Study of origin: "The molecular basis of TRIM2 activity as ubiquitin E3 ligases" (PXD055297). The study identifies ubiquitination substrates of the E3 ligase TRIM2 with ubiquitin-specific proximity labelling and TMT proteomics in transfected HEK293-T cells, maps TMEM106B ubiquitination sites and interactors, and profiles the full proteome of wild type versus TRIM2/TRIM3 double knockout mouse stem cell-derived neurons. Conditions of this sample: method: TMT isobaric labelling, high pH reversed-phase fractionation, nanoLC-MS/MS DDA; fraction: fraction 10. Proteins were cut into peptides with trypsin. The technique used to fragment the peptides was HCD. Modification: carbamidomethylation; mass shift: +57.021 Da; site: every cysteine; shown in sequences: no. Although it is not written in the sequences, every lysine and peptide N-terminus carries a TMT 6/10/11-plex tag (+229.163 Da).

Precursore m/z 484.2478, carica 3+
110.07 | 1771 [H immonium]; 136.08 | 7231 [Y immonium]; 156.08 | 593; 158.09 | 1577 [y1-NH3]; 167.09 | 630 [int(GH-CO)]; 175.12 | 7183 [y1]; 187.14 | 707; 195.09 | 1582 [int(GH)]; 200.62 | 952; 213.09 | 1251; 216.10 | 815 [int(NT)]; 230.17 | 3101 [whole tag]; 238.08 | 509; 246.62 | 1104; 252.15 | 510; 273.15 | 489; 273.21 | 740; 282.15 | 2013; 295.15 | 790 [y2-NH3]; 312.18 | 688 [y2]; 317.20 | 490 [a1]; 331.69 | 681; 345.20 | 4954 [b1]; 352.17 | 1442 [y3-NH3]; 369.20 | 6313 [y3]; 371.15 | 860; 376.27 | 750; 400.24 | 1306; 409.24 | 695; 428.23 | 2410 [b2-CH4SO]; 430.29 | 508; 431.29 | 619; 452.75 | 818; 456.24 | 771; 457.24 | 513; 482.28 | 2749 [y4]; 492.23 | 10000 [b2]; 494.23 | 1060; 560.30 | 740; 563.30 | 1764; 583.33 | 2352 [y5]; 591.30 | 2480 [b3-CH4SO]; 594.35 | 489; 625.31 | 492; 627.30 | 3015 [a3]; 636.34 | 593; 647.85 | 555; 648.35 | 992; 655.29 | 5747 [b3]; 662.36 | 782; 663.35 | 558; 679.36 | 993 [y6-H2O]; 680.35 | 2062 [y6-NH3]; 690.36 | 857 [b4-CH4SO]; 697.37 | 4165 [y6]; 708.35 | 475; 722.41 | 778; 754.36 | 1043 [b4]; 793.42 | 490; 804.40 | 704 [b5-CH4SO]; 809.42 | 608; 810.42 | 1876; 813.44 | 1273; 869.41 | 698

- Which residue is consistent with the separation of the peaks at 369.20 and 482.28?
  Delta = 113.08; match: leucine or isoleucine (L/I) (residue mass 113.08).

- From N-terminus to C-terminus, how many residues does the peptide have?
  The peptide is 10 residues long.

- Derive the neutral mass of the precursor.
  Evaluating 3 × (m/z − 1.00728) gives 1449.722 Da.

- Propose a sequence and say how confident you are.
  DM(+15.99)YVNTIGHR
Confidence: secure

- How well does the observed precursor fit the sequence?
  We calculate m/z 484.2485, so the error is -1.5 ppm.

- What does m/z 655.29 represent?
  The m/z 655.29 peak is b3, meaning the first 3 residues (DMY), charge 1+.